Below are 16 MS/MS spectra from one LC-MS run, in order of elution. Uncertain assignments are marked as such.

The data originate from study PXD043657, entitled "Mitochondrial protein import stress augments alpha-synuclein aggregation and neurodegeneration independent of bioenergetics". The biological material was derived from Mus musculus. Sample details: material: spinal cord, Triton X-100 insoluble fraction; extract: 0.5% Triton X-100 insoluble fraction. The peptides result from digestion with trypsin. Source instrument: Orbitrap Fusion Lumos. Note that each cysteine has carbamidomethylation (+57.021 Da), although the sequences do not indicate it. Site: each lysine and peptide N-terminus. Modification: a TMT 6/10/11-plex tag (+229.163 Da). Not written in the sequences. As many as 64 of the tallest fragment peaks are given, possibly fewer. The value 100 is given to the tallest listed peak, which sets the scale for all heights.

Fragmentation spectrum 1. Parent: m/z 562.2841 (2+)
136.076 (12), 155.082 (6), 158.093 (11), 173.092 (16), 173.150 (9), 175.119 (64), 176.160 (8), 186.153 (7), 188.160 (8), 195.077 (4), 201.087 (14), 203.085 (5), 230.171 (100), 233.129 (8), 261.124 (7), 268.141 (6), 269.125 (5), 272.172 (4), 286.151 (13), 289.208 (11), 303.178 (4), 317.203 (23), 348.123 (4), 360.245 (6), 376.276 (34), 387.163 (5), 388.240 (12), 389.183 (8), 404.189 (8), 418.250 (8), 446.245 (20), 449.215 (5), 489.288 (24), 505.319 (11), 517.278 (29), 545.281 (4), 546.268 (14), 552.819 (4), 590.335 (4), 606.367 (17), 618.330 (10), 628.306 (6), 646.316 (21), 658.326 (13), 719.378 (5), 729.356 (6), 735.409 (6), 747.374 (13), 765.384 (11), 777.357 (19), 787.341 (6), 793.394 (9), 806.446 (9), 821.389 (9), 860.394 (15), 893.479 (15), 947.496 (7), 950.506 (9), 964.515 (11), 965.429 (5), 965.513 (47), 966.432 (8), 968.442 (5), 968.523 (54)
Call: SEDPYQR - very likely, 95%
Modifications: only the fixed ones
Fragment matches:
136.076 immonium Y
158.093 y1-NH3
175.119 y1
230.171 tag ion
286.151 y2-NH3
289.208 a1
303.178 y2
317.203 b1
389.183 internal PYQ
404.189 y6++
418.250 a2
446.245 b2
449.215 y3-NH3
545.281 y4-H2O
546.268 y4-NH3
658.326 b4
793.394 a5
821.389 b5

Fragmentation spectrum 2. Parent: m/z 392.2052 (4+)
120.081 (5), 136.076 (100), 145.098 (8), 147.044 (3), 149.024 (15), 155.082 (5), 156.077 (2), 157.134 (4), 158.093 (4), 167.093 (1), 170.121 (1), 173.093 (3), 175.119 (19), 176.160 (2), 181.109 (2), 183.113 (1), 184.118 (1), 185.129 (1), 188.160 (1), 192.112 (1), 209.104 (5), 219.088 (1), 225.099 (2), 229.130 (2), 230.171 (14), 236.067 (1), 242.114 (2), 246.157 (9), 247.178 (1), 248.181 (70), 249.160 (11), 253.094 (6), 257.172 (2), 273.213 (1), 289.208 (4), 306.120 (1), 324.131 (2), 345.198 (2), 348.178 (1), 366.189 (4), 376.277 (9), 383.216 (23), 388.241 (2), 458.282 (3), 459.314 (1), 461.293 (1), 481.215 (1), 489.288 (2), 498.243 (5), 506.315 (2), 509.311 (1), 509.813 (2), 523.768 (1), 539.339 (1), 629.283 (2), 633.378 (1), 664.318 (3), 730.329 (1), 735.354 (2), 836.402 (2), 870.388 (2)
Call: YLATASTMDHAR - near certain, 99%
Modifications: only the fixed ones
Fragment matches:
136.076 immonium Y
145.098 internal AT-CO
155.082 internal AT-H2O
157.134 internal LA-CO
158.093 y1-NH3
173.093 internal AT
175.119 y1
181.109 internal HA-CO
185.129 internal LA
192.112 y3++
209.104 internal HA
225.099 internal DH-CO
229.130 y2-NH3
230.171 tag ion
246.157 y2
253.094 internal DH
324.131 internal DHA
366.189 y3-NH3
383.216 y3
481.215 y4-NH3
498.243 y4
506.315 b2
629.283 y5
730.329 y6
870.388 y8-H2O

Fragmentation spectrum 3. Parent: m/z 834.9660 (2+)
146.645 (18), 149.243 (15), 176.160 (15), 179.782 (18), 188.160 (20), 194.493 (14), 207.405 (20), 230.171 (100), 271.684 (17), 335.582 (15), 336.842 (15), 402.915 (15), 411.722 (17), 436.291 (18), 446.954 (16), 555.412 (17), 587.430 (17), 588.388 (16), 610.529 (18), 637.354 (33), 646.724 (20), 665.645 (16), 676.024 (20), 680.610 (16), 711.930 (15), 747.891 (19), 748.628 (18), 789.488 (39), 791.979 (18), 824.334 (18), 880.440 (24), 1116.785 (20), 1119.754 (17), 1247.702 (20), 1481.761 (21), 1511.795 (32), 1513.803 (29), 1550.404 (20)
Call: KSDQDTCK - very likely, 90%
Modifications: only the fixed ones
Fragment matches:
230.171 tag ion
587.430 b1
637.354 y3
789.488 b3
880.440 y5

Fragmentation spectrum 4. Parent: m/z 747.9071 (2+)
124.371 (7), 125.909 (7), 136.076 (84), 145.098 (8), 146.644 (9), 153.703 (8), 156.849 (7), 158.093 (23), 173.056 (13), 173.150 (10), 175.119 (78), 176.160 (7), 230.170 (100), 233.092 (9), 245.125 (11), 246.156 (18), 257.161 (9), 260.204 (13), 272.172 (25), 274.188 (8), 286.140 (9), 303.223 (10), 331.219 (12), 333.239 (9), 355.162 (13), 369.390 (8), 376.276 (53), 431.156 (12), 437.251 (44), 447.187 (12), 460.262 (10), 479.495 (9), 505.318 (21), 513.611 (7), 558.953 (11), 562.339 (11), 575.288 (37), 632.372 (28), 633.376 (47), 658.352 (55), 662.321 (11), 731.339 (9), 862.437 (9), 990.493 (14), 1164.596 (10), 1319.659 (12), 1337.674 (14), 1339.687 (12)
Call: TEDSSLQEK - near certain, 99%
Modifications: only the fixed ones
Fragment matches:
230.170 tag ion
303.223 a1
331.219 b1
376.276 y1
460.262 b2
505.318 y2
575.288 b3
633.376 y3
662.321 b4
731.339 b5-H2O
862.437 b6
990.493 b7
1164.596 y8

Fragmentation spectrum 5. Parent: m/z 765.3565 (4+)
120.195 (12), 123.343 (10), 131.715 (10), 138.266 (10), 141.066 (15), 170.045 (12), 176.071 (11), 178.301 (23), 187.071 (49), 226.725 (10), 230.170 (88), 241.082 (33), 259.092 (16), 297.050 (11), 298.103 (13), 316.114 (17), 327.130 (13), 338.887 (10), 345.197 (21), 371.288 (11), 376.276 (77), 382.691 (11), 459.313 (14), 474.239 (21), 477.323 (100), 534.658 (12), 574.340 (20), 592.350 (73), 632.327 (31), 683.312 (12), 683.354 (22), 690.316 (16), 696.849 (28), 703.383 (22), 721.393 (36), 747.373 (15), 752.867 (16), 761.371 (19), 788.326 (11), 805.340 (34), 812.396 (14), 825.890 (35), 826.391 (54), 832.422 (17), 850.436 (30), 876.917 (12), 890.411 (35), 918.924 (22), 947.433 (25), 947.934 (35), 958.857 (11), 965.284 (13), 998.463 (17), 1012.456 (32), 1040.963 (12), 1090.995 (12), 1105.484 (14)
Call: DESEDTKEEEEGGEGEEEDTK - near certain, 99%
Modifications: only the fixed ones
Fragment matches:
187.071 internal EG
230.170 tag ion
241.082 internal EE-H2O
259.092 internal EE
298.103 internal EEG-H2O
316.114 internal EEG
345.197 b1
376.276 y1
459.313 y2-H2O
474.239 b2
477.323 y2
574.340 y3-H2O
592.350 y3
632.327 b7++
690.316 b4
696.849 b8++
703.383 y4-H2O
721.393 y4
761.371 b9++
805.340 b5
825.890 b10++
826.391 b10++ iso1
832.422 y5-H2O
850.436 y5
890.411 b11++
918.924 b12++
947.433 b13++
947.934 b13++ iso1

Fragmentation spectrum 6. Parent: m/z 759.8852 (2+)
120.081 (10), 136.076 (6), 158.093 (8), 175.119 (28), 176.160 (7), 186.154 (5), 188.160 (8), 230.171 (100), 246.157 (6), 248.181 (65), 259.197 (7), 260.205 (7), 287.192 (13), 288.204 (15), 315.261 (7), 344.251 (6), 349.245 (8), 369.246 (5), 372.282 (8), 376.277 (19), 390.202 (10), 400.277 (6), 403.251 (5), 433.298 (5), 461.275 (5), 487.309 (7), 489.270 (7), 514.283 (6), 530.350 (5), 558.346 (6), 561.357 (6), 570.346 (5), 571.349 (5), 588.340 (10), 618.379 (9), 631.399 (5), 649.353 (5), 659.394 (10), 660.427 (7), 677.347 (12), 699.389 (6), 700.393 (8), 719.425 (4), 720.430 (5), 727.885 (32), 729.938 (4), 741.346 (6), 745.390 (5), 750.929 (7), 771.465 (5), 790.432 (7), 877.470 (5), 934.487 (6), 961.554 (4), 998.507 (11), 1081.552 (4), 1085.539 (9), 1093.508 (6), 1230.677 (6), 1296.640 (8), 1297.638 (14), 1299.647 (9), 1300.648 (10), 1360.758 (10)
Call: GM[+15.9949]SGYLSGFQAR - near certain, 99%
Modifications: oxidation on M2
Fragment matches:
120.081 immonium F
136.076 immonium Y
158.093 y1-NH3
175.119 y1
230.171 tag ion
246.157 y2
259.197 a1
287.192 b1
514.283 b4-CH4SO
677.347 b5-CH4SO
727.885 prec-CH4SO++
741.346 b5
790.432 b6-CH4SO
934.487 b8-CH4SO
998.507 y9
1081.552 b9-CH4SO
1085.539 y10

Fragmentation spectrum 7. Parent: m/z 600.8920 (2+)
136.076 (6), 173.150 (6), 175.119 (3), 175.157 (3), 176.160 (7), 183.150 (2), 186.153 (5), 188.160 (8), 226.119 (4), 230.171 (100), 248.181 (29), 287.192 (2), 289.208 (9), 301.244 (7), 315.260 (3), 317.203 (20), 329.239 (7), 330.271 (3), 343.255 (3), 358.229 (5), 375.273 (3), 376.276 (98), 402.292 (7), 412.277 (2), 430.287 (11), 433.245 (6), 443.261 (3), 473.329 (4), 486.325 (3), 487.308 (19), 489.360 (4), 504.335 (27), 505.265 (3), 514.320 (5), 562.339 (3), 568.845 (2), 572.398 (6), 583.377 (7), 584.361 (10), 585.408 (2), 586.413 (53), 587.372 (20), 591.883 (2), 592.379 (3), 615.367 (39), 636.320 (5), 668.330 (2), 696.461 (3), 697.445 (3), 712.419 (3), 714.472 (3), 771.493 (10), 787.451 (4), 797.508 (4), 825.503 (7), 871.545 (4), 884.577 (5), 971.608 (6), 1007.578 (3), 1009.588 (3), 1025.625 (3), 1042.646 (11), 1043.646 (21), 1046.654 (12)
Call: SLGQPIK - near certain, 99%
Modifications: only the fixed ones
Fragment matches:
226.119 internal QP
230.171 tag ion
289.208 a1
317.203 b1
376.276 y1
402.292 a2
412.277 b2-H2O
430.287 b2
487.308 b3
489.360 y2
586.413 y3
587.372 a4
591.883 prec-H2O++
592.379 prec-NH3++
615.367 b4
696.461 y4-H2O
697.445 y4-NH3
712.419 b5
714.472 y4
771.493 y5
797.508 a6
825.503 b6
884.577 y6

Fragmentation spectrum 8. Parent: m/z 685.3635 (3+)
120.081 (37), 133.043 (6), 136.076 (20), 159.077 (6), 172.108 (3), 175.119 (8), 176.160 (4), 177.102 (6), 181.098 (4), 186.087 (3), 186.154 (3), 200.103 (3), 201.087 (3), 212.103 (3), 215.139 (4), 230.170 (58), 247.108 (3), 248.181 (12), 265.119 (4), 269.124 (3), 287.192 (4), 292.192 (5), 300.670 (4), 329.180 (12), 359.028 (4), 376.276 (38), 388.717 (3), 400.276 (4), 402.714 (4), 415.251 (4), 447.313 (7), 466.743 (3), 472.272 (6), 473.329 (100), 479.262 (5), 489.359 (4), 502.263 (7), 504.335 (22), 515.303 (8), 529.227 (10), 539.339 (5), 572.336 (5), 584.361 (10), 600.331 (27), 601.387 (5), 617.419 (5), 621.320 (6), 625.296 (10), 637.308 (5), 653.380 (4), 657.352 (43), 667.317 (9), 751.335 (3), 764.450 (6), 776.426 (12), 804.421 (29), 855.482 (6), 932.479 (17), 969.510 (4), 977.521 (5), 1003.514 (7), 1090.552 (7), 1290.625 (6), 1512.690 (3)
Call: GQGQGFQASAEYQPK - near certain, 99%
Modifications: only the fixed ones
Fragment matches:
120.081 immonium F
136.076 immonium Y
159.077 internal AS
172.108 internal QA-CO
186.087 internal QG
200.103 internal QA
201.087 internal AE
230.170 tag ion
287.192 b1
376.276 y1
415.251 b2
472.272 b3
473.329 y2
572.336 a4
584.361 y3-NH3
600.331 b4
601.387 y3
657.352 b5
764.450 y4
776.426 a6
804.421 b6
932.479 b7
1003.514 b8
1090.552 b9
1290.625 b11

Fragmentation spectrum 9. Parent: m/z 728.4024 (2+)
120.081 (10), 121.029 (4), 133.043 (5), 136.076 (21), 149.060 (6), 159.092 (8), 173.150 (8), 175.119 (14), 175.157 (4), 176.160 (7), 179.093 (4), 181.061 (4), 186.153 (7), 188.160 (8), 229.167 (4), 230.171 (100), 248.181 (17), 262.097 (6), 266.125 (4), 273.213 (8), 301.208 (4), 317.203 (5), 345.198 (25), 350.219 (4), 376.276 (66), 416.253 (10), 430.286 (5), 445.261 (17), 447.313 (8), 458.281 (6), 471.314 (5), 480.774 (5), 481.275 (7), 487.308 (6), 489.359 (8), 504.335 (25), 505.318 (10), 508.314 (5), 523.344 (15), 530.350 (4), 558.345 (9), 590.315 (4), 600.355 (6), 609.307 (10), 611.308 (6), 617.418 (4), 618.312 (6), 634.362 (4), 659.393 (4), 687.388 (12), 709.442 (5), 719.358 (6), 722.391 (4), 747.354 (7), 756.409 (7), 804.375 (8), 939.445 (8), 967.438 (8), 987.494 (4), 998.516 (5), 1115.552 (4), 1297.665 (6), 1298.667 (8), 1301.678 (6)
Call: DICEGYLK - near certain, 99%
Modifications: only the fixed ones
Fragment matches:
133.043 immonium C(cam)
136.076 immonium Y
230.171 tag ion
317.203 a1
345.198 b1
376.276 y1
430.286 a2
458.281 b2
489.359 y2
590.315 a3
618.312 b3
709.442 y4
719.358 a4
747.354 b4
804.375 b5
939.445 a6
967.438 b6
998.516 y6
Likely also present: AGLEQGSDAGYLAESQK [z=3] - b3 471.314, y2 504.335, b4 600.355, b8 987.494, b10 1115.552

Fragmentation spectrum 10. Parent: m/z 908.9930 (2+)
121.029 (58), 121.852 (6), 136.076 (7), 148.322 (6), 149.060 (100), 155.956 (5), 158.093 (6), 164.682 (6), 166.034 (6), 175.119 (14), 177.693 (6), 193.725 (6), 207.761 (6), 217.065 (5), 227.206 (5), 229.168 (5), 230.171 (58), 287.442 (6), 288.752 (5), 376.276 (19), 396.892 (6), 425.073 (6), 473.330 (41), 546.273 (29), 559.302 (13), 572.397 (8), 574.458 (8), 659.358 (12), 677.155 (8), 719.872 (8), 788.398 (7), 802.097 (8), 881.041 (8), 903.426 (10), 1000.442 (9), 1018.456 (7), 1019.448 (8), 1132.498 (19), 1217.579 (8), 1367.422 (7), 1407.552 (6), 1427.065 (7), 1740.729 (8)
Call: NSDIEDDNIVPK - near certain, 99%
Modifications: only the fixed ones
Fragment matches:
230.171 tag ion
376.276 y1
473.330 y2
546.273 b3
572.397 y3
659.358 b4
788.398 b5
903.426 b6
1000.442 b7-H2O
1018.456 b7
1132.498 b8

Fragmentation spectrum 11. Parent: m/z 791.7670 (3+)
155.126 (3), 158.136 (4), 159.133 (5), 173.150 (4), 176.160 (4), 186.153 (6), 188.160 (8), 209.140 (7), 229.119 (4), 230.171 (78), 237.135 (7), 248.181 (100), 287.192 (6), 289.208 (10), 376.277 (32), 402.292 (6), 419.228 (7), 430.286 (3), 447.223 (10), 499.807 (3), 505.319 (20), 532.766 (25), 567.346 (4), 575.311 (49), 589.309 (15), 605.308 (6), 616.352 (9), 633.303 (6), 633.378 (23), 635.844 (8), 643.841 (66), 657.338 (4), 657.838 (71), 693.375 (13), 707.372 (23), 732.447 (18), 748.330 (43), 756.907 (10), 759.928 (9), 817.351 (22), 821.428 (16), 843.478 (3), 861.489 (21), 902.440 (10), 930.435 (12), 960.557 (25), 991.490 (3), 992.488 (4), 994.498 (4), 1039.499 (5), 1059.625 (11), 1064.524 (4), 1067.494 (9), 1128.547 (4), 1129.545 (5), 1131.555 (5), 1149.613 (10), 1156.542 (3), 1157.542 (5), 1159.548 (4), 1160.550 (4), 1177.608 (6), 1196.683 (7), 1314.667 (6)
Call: GESVM[+15.9949]VLPDLPEEEAKR - toss-up, 55%
Fragment matches:
230.171 tag ion
287.192 b1
732.447 y4
843.478 y5-H2O
861.489 y5

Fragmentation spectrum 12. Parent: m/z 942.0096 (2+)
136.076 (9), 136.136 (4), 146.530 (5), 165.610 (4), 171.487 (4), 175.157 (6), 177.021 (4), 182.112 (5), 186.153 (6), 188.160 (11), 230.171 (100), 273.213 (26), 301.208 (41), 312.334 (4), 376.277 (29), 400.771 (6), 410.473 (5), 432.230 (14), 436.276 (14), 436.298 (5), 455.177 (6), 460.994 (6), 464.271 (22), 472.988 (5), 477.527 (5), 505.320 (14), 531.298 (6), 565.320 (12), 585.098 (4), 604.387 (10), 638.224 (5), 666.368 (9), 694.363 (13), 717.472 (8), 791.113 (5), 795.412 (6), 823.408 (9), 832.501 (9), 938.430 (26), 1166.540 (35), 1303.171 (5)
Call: AYTEEDLDLVEK - near certain, 99%
Modifications: only the fixed ones
Fragment matches:
136.076 immonium Y
230.171 tag ion
273.213 a1
301.208 b1
376.277 y1
436.276 a2
464.271 b2
505.320 y2
565.320 b3
604.387 y3
666.368 a4
694.363 b4
717.472 y4
795.412 a5
823.408 b5
832.501 y5
938.430 b6
1166.540 b8

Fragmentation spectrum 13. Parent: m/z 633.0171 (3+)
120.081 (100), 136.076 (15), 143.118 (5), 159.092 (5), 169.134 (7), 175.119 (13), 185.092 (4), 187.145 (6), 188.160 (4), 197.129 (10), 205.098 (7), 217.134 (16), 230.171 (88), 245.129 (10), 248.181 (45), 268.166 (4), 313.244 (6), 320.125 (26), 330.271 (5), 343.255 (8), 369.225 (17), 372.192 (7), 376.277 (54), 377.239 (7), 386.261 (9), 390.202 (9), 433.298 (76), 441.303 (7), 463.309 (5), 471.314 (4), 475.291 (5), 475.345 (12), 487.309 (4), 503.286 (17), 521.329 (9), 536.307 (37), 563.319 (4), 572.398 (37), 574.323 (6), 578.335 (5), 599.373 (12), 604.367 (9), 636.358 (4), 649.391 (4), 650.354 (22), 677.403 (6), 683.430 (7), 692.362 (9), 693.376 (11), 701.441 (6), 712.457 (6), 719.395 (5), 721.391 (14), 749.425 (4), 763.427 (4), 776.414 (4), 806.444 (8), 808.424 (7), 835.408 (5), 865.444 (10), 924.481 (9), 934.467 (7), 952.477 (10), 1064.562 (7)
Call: CLFASGSPFEPVK - near certain, 99%
Modifications: only the fixed ones
Fragment matches:
120.081 immonium F
230.171 tag ion
376.277 y1
390.202 b1
475.291 a2
475.345 y2
503.286 b2
536.307 y8-H2O++
572.398 y3
650.354 b3
683.430 y4-H2O
701.441 y4
721.391 b4
808.424 b5
865.444 b6
924.481 a7
934.467 b7-H2O
952.477 b7

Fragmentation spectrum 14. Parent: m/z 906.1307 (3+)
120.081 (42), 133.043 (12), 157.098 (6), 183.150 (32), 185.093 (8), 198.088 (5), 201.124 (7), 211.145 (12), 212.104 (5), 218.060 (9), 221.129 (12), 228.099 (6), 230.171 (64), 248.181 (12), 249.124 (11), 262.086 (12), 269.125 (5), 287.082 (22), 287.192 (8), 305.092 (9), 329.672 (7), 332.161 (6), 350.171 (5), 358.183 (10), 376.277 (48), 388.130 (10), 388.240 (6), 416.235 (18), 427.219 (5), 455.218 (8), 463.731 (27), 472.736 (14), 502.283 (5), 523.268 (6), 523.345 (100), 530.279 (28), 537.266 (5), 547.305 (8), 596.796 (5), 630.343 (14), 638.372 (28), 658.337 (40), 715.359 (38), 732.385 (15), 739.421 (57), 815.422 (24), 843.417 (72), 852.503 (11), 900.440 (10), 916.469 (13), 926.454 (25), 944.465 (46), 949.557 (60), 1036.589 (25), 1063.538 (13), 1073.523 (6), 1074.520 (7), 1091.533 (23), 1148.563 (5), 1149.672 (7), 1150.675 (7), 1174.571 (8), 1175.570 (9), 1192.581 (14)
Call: GENQGQTFTCGSALSPITDFK - near certain, 99%
Modifications: only the fixed ones
Fragment matches:
120.081 immonium F
133.043 immonium C(cam)
157.098 internal SP-CO
183.150 internal PI-CO
185.093 internal SP
201.124 internal LS
211.145 internal PI
218.060 internal CG
221.129 internal TF-CO
230.171 tag ion
249.124 internal TF
262.086 internal TC
287.082 internal CGS-H2O
287.192 b1
305.092 internal CGS
332.161 internal TFT-H2O
350.171 internal TFT
376.277 y1
388.240 a2
416.235 b2
427.219 internal PITD
502.283 a3
523.345 y2
530.279 b3
630.343 a4
638.372 y3
658.337 b4
715.359 b5
739.421 y4
815.422 a6
843.417 b6
852.503 y5
916.469 a7
926.454 b7-H2O
944.465 b7
949.557 y6
1036.589 y7
1063.538 a8
1073.523 b8-H2O
1074.520 b8-H2O iso1
1091.533 b8
1149.672 y8
1150.675 y8 iso1
1174.571 b9-H2O
1175.570 b9-H2O iso1
1192.581 b9

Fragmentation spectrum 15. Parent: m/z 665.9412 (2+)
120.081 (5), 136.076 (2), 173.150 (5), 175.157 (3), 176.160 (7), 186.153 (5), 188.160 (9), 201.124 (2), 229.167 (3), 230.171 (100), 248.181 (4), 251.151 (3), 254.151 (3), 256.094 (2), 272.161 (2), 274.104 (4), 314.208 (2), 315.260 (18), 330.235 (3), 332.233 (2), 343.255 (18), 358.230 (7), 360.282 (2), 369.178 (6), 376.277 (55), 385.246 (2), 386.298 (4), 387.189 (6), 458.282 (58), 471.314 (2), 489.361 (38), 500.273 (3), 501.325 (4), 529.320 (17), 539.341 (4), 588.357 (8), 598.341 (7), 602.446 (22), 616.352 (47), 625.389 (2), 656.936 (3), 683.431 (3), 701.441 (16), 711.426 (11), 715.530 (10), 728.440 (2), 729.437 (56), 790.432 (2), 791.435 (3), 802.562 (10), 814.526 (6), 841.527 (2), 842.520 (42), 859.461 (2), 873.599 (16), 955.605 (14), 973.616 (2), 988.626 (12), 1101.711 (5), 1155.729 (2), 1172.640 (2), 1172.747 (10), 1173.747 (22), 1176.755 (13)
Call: LDASLIIK - near certain, 99%
Modifications: only the fixed ones
Fragment matches:
201.124 internal SL
230.171 tag ion
254.151 internal ASL-H2O
256.094 internal DAS-H2O
272.161 internal ASL
274.104 internal DAS
314.208 internal SLI
315.260 a1
343.255 b1
376.277 y1
385.246 internal ASLI
387.189 internal DASL
458.282 b2
489.361 y2
501.325 a3
529.320 b3
588.357 a4
598.341 b4-H2O
602.446 y3
616.352 b4
656.936 prec-H2O++
701.441 a5
711.426 b5-H2O
715.530 y4
729.437 b5
802.562 y5
814.526 a6
842.520 b6
873.599 y6
955.605 b7
988.626 y7

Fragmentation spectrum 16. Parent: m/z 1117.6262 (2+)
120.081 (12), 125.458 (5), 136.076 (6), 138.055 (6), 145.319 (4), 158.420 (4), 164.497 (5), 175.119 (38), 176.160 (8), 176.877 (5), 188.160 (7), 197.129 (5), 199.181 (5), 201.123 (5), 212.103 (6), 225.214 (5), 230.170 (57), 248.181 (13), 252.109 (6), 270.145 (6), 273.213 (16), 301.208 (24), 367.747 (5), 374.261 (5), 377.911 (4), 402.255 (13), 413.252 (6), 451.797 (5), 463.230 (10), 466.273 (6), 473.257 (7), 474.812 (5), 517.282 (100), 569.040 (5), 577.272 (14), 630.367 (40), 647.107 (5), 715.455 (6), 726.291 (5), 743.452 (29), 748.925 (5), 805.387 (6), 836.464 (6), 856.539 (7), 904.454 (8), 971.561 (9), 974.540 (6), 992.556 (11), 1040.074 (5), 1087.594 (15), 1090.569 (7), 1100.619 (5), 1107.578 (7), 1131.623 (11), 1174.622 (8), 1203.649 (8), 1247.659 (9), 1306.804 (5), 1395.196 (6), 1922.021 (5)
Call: ATDLLLDDSLVSLFGNRR - very likely, 90%
Modifications: only the fixed ones
Fragment matches:
120.081 immonium F
175.119 y1
201.123 internal SL
230.170 tag ion
273.213 a1
301.208 b1
374.261 a2
402.255 b2
517.282 b3
630.367 b4
715.455 a5
743.452 b5
856.539 b6
971.561 b7
1131.623 y10-NH3